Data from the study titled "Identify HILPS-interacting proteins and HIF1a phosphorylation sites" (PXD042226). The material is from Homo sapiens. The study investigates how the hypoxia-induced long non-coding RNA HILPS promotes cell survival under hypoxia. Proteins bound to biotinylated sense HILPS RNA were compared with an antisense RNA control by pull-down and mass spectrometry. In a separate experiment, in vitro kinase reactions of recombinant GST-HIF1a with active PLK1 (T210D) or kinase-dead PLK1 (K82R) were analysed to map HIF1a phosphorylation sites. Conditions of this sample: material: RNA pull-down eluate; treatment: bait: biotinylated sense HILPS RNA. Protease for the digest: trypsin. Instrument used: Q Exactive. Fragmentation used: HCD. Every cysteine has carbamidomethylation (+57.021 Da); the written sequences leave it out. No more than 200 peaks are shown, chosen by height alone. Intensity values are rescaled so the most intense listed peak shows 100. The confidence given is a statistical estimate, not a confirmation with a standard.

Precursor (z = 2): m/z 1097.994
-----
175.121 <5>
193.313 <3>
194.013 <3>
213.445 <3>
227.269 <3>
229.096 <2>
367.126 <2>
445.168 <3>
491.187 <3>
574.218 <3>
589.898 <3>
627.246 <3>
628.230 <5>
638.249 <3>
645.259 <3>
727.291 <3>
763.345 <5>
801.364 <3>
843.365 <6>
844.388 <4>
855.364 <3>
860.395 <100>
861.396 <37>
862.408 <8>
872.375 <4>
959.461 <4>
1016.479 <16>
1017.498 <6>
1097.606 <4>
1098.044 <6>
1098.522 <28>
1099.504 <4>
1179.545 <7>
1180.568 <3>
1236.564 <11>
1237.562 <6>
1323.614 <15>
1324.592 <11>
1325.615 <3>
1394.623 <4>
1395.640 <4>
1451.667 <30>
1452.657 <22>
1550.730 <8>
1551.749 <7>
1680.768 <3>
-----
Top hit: AENNSEVGASGYGVPGPTW(diox)DR
How sure: strong
Other possibilities: none found
Elemental formula: C92H135N27O36; Calculated mass: 2193.9563 Da; Share of listed intensity explained: 68%; Order not fixed by the main ion series: A1-E6, G16-D20
Peaks accounted for:
860.395 → y7
861.396 → y7 isotope
1451.667 → y14
1016.479 → y9
1323.614 → y12
1236.564 → y11
1550.730 → y15
1179.545 → y10
843.365 → y7-NH3
1237.562 → y11 isotope
763.345 → y6
175.121 → y1
628.230 → b6-NH3
844.388 → a9
1394.623 → y13
959.461 → y8
872.375 → b9
645.259 → b6
491.187 → y3-NH3
855.364 → b9-NH3
445.168 → int. ENNS
627.246 → b6-H2O
727.291 → b7-NH3
229.096 → int. NN